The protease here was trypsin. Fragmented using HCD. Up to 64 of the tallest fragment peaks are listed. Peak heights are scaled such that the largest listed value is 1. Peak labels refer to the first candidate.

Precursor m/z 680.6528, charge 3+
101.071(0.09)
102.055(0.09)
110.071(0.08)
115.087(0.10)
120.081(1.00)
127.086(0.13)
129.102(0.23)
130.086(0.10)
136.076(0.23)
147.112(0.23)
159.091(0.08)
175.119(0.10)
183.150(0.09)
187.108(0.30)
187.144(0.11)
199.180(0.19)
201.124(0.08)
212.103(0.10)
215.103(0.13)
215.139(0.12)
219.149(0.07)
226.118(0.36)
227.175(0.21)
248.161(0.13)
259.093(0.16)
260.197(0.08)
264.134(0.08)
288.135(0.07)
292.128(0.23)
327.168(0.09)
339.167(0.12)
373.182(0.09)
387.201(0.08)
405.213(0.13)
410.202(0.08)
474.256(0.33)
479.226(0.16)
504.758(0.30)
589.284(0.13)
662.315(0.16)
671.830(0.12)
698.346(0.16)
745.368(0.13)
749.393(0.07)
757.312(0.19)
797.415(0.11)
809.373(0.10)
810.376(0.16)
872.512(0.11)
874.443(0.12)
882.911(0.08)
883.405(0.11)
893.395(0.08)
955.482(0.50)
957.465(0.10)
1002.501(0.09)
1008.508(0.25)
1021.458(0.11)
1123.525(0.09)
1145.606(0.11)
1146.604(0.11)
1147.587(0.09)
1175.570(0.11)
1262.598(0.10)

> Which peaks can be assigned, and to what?
101.07 is a2; 102.06 is Imm-E; 110.07 is Imm-H; 120.08 is Imm-F; 129.10 is y1-H2O; 130.09 is y1-NH3; 147.11 is y1; 159.09 is Imm-W; 248.16 is y2; 327.17 is int PQT; 373.18 is b4; 474.26 is y4; 504.76 is y9++; 698.35 is y6; 757.31 is int PQTWED; 797.42 is y7; 882.91 is y15++; 883.41 is y15++ iso1; 1008.51 is y9; 1123.53 is y10

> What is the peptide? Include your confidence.
GAFPQTWEDPNVSHPETK (99%)